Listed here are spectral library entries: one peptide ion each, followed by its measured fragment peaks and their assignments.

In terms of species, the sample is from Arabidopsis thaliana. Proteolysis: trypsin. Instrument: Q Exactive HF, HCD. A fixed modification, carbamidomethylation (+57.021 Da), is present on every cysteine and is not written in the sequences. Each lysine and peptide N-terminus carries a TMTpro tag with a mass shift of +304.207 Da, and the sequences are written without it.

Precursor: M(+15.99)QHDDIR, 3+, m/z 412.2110
101.071 11 Q immonium
102.055 4
110.072 79 H immonium
112.087 9 R-NH3 immonium
115.087 7
116.071 6
125.071 5
136.076 3
141.102 5
143.082 11
153.066 4
156.114 3
158.093 11 y1-NH3
159.113 12
169.097 4
171.077 9
175.119 47 y1
180.632 4
183.113 5
187.108 14
197.092 5
203.143 4
207.643 4
210.025 5
212.021 6
215.103 6
221.104 7
230.171 11
249.099 4
253.093 4 int HD
271.176 6 y2-NH3
288.203 100 y2
304.677 7
305.214 24 whole tag
328.162 8 y5 2+
360.257 4
362.527 5
368.120 6 int HDD
383.677 4 y6-NH3 2+
384.701 4
388.251 18
388.287 9
403.229 11 y3
405.278 6
442.215 7
451.320 44
452.250 8 b1
470.200 6
479.151 5
488.316 4
508.342 30
516.311 15 b2-CH4SO
518.257 19 y4
552.366 6
595.373 8
609.389 11
611.348 3
655.316 14 y5
662.343 4
663.344 5
665.355 9
667.362 11
766.348 5 y6-NH3
783.374 5 y6
Confidence in the match: confident

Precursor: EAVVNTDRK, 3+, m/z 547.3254
101.071 12
110.072 62
120.069 11
173.150 12
175.119 51
230.171 100
232.178 20
304.214 39 y2 2+
305.214 91 whole tag
388.288 50
406.260 11 a1
418.299 25
433.275 26
434.255 54 b1
450.297 14
451.323 73 y1
452.305 24
453.302 23
458.206 12
505.295 74 b2
508.342 36
531.383 12
576.370 13 a3
590.396 15 y2-NH3
603.359 13
603.861 13 y8 2+
604.374 60 b3
604.836 25
605.370 16
607.415 25 y2
703.433 27 b4
733.914 14
734.416 17
740.420 18
740.918 26
741.422 28
741.923 53
742.424 71
742.926 87
774.412 11
920.532 12
936.521 11
937.549 24 y5
938.540 15
1033.572 15
1036.621 14 y6
1050.600 16
1052.584 21
1205.748 15
1206.753 17
1255.724 11
1308.738 15
1310.744 17
1312.747 27
1319.743 24
1321.744 29
1323.757 29
1325.761 55
1327.766 67
1329.570 11
1329.774 94
1331.772 77
1355.763 11
1357.770 13
Confidence in the match: confident

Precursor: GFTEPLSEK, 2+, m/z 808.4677
169.134 21
173.150 9
197.129 10
230.171 71
232.177 14
266.150 9
278.150 23
296.160 15
305.214 40 whole tag
335.171 8
348.257 9
349.188 14
353.182 15
355.712 8
362.236 30 b1
367.198 15
375.249 12
376.252 71
388.288 18
404.239 8
438.235 27
450.317 10
451.320 86 y1
456.245 15
481.310 15 a2
491.257 10
509.306 34 b2
537.303 9
538.807 14
548.373 18
562.353 7 y2-H2O
580.363 48 y2
610.352 33 b3
641.394 22
648.374 7
666.344 12
667.395 44 y3
679.432 10
710.416 36
711.400 22 a4
721.394 11
722.414 15
727.424 11
728.426 77
739.395 88 b4
766.465 28
780.480 8 y4
836.446 13 b5
877.531 100 y5
921.538 9 a6
949.532 21 b6
962.584 32
1006.572 9 y6
1018.545 7 b7-H2O
1036.564 10 b7
1107.619 10 y7
1165.605 11 b8
1311.710 7
1386.755 8
1455.794 10
1456.789 15
1458.801 20
1459.804 32
1460.810 44
Confidence in the match: confident

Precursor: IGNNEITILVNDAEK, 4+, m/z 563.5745
102.055 20 E immonium
120.081 8
136.076 5
141.097 7
185.165 8 int LV-CO
187.144 15 int IT-CO
195.655 4
197.128 6 int IT-H2O
199.180 3 int IL-CO
212.066 3
213.159 6 int LV
214.118 3 int VN
215.139 23 int IT
226.082 3 int NE-H2O
227.175 5 int IL
230.077 8 int ND
230.170 26
232.177 6
244.092 4 int NE
269.088 4
281.679 6 y2-H2O 2+
301.113 4 int NDA
302.666 3
305.214 19 whole tag
310.212 6 int ITI-H2O
326.171 6
328.223 10 int ITI
329.145 4 int VND
335.241 3
352.206 5
353.109 4
388.287 9
390.303 6 a1
408.213 4
416.726 11
418.298 27 b1
450.317 6
451.319 100 y1
461.303 4
473.266 3
475.319 9 b2
489.262 3
506.273 6
507.273 13
514.787 6
523.794 6
557.333 3
561.368 3 a3
580.362 32 y2
589.362 23 b3
607.407 3
651.398 11 y3
664.431 4
703.404 24 b4
766.423 6 y4
804.455 5 a5
815.421 5 b5-NH3
831.435 6
832.442 45 b5
880.465 8 y5
945.522 7 b6
979.536 3 y6
1028.568 7 b7-H2O
1046.581 4 b7
Confidence in the match: confident